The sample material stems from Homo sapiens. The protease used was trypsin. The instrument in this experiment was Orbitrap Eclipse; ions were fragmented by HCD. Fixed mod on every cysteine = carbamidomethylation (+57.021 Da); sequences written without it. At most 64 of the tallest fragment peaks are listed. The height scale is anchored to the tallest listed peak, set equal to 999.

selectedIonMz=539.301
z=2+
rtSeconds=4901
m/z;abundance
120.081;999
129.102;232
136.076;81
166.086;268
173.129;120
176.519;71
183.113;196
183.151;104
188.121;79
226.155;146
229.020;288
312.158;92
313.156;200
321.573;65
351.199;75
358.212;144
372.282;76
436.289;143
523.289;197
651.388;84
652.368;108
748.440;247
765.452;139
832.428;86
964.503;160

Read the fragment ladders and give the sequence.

The neutral mass calculated from the precursor m/z 539.301 and charge 2+ is 1076.587 Da.

y ions in order from the C-terminus, measured from water plus a proton (19.018):
y1 166.086: +147.068 = F
y2 313.156: +147.070 = F
y4 523.289: +210.133 = possibly L/I + P
y5 651.388: +128.099 = K
y6 748.440: +97.052 = P
From the last y ion to the intact peptide (MH+): 329.15 = an unresolved gap

b fragments, read from the N-terminus, starting with one proton (1.007):
b? 652.368: +651.361 = an unresolved gap
b? 765.452: +113.084 = L/I
Remaining mass between the last b ion and MH+ - H2O: 294.13 = tentatively F + F

Joining the ladders at b 652.368 and y 523.289: 97.05 = P

Combined: {329.15}PKPLFF. These steps give only the mass of each gap. Any L could be I.

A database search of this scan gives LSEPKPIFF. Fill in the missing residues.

- LSE: calculated 329.159, observed 329.15
Calculated mass 1076.591 Da; observed 1076.587 Da.

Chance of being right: 99%
Assignments: 166.086 is y1 | 313.156 is y2 | 523.289 is y4 | 651.388 is y5 | 748.440 is y6 | 652.368 is b6 | 765.452 is b7 | 183.113 is b2-H2O | 312.158 is b3-H2O | 173.129 is a2 | 226.155 is int. PK | 358.212 is int. PIF | 120.081 is imm F